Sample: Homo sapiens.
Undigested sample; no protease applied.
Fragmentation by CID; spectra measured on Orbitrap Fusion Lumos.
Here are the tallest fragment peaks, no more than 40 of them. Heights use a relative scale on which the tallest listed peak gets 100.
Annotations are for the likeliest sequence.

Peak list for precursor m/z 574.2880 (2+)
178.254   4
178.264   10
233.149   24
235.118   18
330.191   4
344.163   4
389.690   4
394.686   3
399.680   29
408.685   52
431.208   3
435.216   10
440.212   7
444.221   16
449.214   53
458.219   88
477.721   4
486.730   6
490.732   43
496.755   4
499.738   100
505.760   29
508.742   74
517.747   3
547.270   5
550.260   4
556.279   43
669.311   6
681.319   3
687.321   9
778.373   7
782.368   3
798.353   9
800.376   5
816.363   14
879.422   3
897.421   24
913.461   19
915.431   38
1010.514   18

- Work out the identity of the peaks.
  y8 1010.514
y8++ 505.760
b2 235.118
b6 800.376
b7 913.461
b8++ 508.742
y8-H2O++ 496.755
b3-H2O 330.191
b6-H2O 782.368
b8-H2O++ 499.738

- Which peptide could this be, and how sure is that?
  HPLHEWICL
Confidence: firm

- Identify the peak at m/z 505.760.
  m/z 505.760 is identified as y8++, representing the last 8 residues (PLHEWICL), charge 2+.

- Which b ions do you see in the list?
  b2, b6, b7 and b8.

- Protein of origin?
  Nebulin (NEB, P20929), residues 3598 to 3606.